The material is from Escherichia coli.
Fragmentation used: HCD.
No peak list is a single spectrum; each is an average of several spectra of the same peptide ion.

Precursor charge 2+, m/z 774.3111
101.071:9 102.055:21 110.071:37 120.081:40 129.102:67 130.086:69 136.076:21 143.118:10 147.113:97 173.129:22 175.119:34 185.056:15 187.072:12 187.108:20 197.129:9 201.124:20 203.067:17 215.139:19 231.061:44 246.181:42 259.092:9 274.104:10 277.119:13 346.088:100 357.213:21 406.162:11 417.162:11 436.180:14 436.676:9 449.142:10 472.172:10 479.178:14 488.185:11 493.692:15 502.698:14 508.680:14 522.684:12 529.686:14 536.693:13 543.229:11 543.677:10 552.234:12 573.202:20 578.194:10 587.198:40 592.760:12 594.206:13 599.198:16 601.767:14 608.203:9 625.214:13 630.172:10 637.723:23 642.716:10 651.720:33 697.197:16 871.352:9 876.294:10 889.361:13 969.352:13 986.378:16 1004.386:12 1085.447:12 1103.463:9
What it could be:
  DDDVVDAEFEEVK, carrying a potassium ion in place of a proton (+37.956 Da) at an undetermined site, probability 99%
From protein: Chaperone protein DnaK (dnaK, P0A6Y8); Protein positions: 623-635; Species: Escherichia coli
Explained peaks: 102.055 is Imm-E | 120.081 is Imm-F | 129.102 is y1-H2O | 130.086 is y1-NH3 | 147.113 is y1 | 187.072 is internal DA | 203.067 is a2 | 231.061 is b2 | 246.181 is y2 | 259.092 is internal EE | 277.119 is internal FE | 346.088 is b3 | 357.213 is y3-H2O | 406.162 is internal FEE | 436.180 is y7-H2O++ | 436.676 is y7-NH3++ | 493.692 is y8-H2O++ | 502.698 is y8++ | 543.229 is y9-H2O++ | 552.234 is y9++ | 592.760 is y10-H2O++ | 601.767 is y10++ | 871.352 is y7-H2O | 889.361 is y7 | 986.378 is y8-H2O | 1004.386 is y8 | 1085.447 is y9-H2O | 1103.463 is y9